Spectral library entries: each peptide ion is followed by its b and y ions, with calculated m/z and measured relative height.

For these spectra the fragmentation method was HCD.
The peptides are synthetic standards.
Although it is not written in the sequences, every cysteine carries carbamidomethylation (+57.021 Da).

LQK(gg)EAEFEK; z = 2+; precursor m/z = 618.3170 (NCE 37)
147.113 849 y1
242.150 470 b2
276.155 430 y2
423.224 709 y3
484.288 250 b3
552.266 400 y4
623.304 759 y5
752.346 859 y6
813.410 80 b6
994.484 999 y7
1122.543 130 y8

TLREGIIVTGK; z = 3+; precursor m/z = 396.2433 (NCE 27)
147.113 140 y1
186.124 80 b3^2
202.629 70 y4^2
204.134 410 y2
215.139 30 b2
259.171 120 y5^2
279.156 30 b5^2
305.182 949 y3
335.698 40 b6^2
371.240 60 b3
392.240 10 b7^2
404.250 999 y4
486.795 280 y9^2
500.283 20 b4
517.334 450 y5
543.338 210 y10^2
557.304 460 b5
670.388 919 b6
783.472 180 b7
882.541 10 b8

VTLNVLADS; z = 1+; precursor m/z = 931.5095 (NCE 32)
201.123 180 b2
221.077 50 y2
292.114 30 y3
314.207 90 b3
405.198 40 y4
428.250 999 b4
504.266 20 y5
527.319 549 b5
640.403 100 b6
711.440 60 b7

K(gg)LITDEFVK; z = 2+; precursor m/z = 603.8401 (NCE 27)
147.113 140 y1
246.181 70 y2
356.229 290 b2
393.250 70 y3
469.313 310 b3
522.292 110 y4
570.361 40 b4
637.319 90 y5
685.388 60 b5
738.367 519 y6
814.430 70 b6
851.451 999 y7
961.499 110 b7
964.535 190 y8
1060.567 120 b8

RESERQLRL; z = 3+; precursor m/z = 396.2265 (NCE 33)
132.102 342 y1
286.151 599 b2
288.203 999 y2
329.667 885 b5^2
343.227 357 y5^2
373.183 885 b3
393.696 799 b6^2
401.287 657 y3
450.238 728 b7^2
451.264 628 y7^2
502.226 928 b4
515.786 685 y8^2
529.346 899 y4
658.327 143 b5

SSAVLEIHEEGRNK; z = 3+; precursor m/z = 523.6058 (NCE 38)
131.081 120 y2^2
147.113 50 y1
175.071 430 b2
246.108 280 b3
261.156 60 y2
345.177 60 b4
417.257 20 y3
435.215 999 y7^2
474.278 260 y4
491.757 440 y8^2
548.269 40 b10^2
556.278 290 y9^2
603.321 420 y5
612.820 809 y10^2
662.354 310 y11^2
697.873 210 y12^2
732.363 749 y6
869.422 769 y7
982.506 260 y8
1095.532 20 b10
1111.549 210 y9
1224.633 80 y10